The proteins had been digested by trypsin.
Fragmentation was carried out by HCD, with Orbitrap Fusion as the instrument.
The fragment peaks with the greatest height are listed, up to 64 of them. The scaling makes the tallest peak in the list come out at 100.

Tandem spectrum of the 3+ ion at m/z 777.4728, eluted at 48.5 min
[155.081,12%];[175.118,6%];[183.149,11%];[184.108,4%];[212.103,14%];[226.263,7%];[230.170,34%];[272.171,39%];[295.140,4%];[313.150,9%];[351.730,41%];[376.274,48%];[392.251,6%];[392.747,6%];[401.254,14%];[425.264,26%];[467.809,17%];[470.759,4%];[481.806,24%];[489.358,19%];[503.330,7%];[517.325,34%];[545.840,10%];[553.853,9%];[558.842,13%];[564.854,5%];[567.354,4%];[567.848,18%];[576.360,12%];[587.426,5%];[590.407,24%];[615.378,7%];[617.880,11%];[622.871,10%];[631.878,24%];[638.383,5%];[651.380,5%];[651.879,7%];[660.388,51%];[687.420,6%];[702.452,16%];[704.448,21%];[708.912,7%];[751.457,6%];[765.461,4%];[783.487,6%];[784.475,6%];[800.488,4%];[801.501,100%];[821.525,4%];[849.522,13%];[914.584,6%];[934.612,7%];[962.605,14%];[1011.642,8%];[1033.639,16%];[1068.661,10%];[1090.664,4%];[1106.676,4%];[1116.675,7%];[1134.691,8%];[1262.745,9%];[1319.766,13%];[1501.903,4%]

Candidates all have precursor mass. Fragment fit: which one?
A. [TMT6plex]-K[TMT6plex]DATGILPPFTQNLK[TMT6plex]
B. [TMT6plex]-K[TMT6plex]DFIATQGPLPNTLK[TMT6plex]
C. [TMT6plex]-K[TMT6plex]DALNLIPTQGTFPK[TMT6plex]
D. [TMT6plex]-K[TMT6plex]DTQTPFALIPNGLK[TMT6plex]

Answer B: [TMT6plex]-K[TMT6plex]DFIATQGPLPNTLK[TMT6plex]. Looking at matched b and y ions, we get 6 for A, 26 for B, 4 for C and 5 for D.

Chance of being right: 99%
Fragment annotation: 155.081 -> GP internal; 184.108 -> PN-CO internal; 212.103 -> PN internal; 230.170 -> tag ion; 295.140 -> PNT-H2O internal; 313.150 -> PNT internal; 351.730 -> b2²⁺; 376.274 -> y1; 392.251 -> y5-H2O²⁺; 401.254 -> y5²⁺; 425.264 -> b3²⁺; 481.806 -> b4²⁺; 489.358 -> y2; 517.325 -> b5²⁺; 558.842 -> b6-H2O²⁺; 567.848 -> b6²⁺; 587.426 -> b1; 590.407 -> y3; 622.871 -> b7-H2O²⁺; 631.878 -> b7²⁺; 651.380 -> b8-H2O²⁺; 651.879 -> b8-NH3²⁺; 660.388 -> b8²⁺; 687.420 -> y4-NH3; 702.452 -> b2; 704.448 -> y4; 708.912 -> b9²⁺; 765.461 -> b10²⁺; 783.487 -> y5-H2O; 784.475 -> y5-NH3; 801.501 -> y5; 821.525 -> a3; 849.522 -> b3; 914.584 -> y6; 934.612 -> a4; 962.605 -> b4; 1011.642 -> y7; 1033.639 -> b5; 1068.661 -> y8; 1116.675 -> b6-H2O; 1134.691 -> b6; 1262.745 -> b7; 1319.766 -> b8